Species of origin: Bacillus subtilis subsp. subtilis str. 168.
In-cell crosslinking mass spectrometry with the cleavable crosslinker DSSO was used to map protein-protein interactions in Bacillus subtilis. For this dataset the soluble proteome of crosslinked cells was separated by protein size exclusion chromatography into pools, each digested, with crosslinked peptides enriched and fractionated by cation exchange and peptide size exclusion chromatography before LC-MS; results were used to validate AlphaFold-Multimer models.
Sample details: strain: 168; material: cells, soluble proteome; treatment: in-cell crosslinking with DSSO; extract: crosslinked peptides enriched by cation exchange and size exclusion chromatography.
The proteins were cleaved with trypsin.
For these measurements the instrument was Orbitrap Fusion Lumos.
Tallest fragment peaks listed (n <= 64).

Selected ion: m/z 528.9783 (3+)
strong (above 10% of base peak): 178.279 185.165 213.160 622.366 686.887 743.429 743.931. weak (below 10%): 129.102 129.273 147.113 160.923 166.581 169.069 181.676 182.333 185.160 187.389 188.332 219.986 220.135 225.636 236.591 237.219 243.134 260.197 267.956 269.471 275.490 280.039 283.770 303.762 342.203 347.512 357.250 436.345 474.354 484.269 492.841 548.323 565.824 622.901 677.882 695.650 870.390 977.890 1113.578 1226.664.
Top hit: VLEIIREELTEIK
Probability correct: 99%
Error: -0.2 ppm | Bond coverage: 7 of 12 | Taxon: Bacillus subtilis
Labelled peaks:
  129.102 y1-H2O
  147.113 y1
  185.165 a2
  213.160 b2
  243.134 internal-LE
  260.197 y2
  342.203 b3
  548.323 b9++
  565.824 y9++
  622.366 y10++
  677.882 y11-H2O++
  686.887 y11++
  743.429 y12++
  743.931 y12++ iso1